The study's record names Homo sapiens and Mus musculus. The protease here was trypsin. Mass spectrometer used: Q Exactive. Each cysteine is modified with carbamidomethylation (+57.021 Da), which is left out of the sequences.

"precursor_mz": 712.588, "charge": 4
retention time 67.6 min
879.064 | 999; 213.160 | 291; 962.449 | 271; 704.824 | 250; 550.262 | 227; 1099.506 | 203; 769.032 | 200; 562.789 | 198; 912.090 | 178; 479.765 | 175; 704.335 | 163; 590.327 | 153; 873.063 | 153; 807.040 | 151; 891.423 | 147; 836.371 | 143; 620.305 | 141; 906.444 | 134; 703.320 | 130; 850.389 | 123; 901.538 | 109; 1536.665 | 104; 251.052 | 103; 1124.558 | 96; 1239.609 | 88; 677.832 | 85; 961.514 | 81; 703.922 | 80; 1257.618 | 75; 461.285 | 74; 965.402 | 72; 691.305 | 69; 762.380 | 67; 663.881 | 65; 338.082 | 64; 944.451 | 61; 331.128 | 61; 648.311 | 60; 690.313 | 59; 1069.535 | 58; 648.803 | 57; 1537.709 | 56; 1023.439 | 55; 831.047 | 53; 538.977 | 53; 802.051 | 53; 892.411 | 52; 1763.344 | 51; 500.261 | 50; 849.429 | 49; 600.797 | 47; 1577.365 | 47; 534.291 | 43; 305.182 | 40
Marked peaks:
* 213.16 = b_2
* 305.18 = y_3
* 331.13 = int(SEN)
* 461.29 = y_4
* 550.26 = y_10++
* 562.79 = b_10++
* 590.33 = y_5
* 762.38 = y_7
* 769.03 = y_20+++
* 807.04 = y_21+++
* 879.06 = y_23+++
* 891.42 = y_8
* 912.09 = y_24+++
* 944.45 = y_9-H2O
* 962.45 = y_9
* 1099.51 = y_10
* 1124.56 = b_10
Candidate: IVSENPQREACSYTIHAEGDERGTK
Chance of being right: 99%
Mods: only the fixed ones | Elemental formula: C117H187N37O44S | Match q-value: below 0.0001 | Organism: Homo sapiens | Order taken from the database: S3-E4, P6-A10, C11-I15, G19-D20, G23-K25